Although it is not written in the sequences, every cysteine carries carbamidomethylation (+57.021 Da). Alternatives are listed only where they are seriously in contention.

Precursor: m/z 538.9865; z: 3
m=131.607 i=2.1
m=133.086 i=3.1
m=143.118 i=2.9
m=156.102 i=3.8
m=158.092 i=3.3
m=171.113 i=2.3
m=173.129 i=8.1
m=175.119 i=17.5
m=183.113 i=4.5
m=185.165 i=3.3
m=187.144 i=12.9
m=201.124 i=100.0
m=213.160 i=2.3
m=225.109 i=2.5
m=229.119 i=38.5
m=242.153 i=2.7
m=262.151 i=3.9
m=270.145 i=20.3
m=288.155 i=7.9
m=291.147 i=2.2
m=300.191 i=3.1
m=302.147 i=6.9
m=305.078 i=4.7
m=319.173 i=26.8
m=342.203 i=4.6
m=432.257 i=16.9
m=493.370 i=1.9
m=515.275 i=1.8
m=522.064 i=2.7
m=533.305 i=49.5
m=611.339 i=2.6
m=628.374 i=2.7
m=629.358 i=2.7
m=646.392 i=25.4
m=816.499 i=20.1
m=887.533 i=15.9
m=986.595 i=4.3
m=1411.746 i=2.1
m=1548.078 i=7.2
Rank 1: DLISSLVAGLLTIGSR, very strong
Modified residues: none; Share of listed intensity explained: 86%; Source protein: ATP citrate synthase (acl1, A0A8S8ZNB4); Residues: 479-494; Order not fixed by the main ion series: D1-L2, S4-L6, G9-L10
Labelled peaks:
ion	m/z
internal VA-CO	143.118
y1-NH3	158.092
internal VA	171.113
y1	175.119
internal LV-CO	185.165
a2	201.124
internal LV	213.160
b2	229.119
y2	262.151
internal ISS-H2O	270.145
internal ISS	288.155
internal SLV	300.191
y3-NH3	302.147
y3	319.173
b3	342.203
y4	432.257
y5	533.305
b6-H2O	611.339
y6-H2O	628.374
b6	629.358
y6	646.392
y8	816.499
y9	887.533
y10	986.595

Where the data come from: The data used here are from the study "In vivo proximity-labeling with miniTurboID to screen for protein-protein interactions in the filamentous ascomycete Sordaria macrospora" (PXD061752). Sample: Sordaria macrospora. Recorded for this sample: material: mycelium, biotin affinity-enriched proteins; medium: Biomalt maize medium. The enzyme used for digestion was trypsin. The instrument in this experiment was Q Exactive HF. Fragments with a clear isotope pattern were recalculated as singly charged ions.